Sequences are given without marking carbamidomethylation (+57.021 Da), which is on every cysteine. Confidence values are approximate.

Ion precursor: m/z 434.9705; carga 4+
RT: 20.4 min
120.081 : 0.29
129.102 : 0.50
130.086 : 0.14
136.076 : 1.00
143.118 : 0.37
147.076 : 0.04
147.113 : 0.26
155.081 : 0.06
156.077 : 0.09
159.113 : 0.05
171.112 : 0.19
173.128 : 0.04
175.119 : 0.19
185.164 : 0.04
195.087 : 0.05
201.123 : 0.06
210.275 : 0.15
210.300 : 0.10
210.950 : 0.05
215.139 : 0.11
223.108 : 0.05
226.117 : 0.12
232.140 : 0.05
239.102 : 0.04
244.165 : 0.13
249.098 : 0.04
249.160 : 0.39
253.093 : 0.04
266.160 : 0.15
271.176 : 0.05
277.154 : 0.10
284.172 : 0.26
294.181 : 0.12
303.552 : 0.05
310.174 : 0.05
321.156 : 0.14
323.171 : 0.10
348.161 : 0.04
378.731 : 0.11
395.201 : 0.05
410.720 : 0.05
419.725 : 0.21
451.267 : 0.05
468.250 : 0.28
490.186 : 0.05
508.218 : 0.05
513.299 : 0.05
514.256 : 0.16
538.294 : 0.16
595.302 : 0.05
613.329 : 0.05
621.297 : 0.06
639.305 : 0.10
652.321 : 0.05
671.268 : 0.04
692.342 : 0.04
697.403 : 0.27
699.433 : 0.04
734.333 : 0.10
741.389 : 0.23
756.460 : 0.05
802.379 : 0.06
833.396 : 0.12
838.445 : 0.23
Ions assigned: 136.076 Imm-Y, 129.102 y1-H2O, 468.250 y9 2+, 284.172 y2, 147.113 y1, 838.445 y8, 741.389 y7, 419.725 y8 2+, 514.256 y4, 266.160 y2-H2O, 130.086 y1-NH3, 226.117 int(PGA), 323.171 int(PPGA), 639.305 b6, 201.123 a2, 621.297 b6-H2O, 802.379 b7, 613.329 y5, 395.201 y3-H2O, 410.720 y8-H2O 2+, 348.161 b3-H2O
Candidate peptides:
1. IDHSVSYPPGAVTEHK, 99%
Backbone bonds with an ion: 8 of 15
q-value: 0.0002
Protein: Versican core protein (VCAN, P13611)
Position in protein: 1098-1113
Protein's organism: Homo sapiens
Precursor neutral mass: 1735.853 Da

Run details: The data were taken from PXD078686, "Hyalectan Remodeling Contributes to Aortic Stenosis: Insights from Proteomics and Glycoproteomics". Biological source: Homo sapiens. Sample conditions: material: aortic valve leaflet; extract: 4 M guanidine hydrochloride extract (core matrisome), deglycosylated. For digestion, trypsin was used. Mass spectrometer Q Exactive HF, fragmentation HCD.